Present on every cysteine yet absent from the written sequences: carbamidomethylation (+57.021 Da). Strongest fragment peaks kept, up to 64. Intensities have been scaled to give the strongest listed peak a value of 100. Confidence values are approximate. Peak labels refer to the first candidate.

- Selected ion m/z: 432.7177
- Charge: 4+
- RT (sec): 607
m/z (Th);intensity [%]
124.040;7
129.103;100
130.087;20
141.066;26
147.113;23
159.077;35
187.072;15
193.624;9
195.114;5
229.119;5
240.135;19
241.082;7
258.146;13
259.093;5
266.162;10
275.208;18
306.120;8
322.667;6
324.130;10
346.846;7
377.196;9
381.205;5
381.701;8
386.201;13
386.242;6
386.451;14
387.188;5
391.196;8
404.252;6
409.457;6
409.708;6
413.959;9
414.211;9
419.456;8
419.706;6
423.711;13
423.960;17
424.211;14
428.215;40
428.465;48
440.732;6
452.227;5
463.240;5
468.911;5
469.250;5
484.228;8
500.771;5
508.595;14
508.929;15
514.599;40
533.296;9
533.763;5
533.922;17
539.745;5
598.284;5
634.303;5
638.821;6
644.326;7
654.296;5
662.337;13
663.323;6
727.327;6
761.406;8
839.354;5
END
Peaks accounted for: {"y1 +K": 147.113, "y4 +KEE": 533.296, "y5 +E": 662.337, "y6 +V": 761.406, "y6++": 381.205, "b2 +LD": 229.119, "y1-H2O": 129.103, "y1-NH3": 130.087, "y2-H2O": 258.146, "y3-H2O": 387.188, "y5-H2O": 644.326, "y5-H2O++": 322.667, "parent-H2O++++": 428.215, "parent-H2O++++ isotope": 428.465}
Call: LDDYFIAEVEKEEK
ID confidence: 90%
PTMs: none | Chemical formula: C78H118N16O28 | Calculated mass: 1726.8301 Da | Precursor mass error: +6.7 ppm | Share of listed intensity explained: 38% | Bond coverage: 5 of 13 | Protein: YLP motif-containing protein 1 (Ylpm1, Q9R0I7) | Position in protein: 1111-1124 | Protein's organism: Mus musculus | Order taken from the database: L1-D2, D3-E8, K11-E13

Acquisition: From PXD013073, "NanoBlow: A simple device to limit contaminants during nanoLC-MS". The origin of the sample is Mus musculus. Recorded for this sample: material: brain tryptic digest; dose: 100 ng peptide injected. Proteins were digested with trypsin. Fragment spectra were generated by HCD and measured on Q Exactive.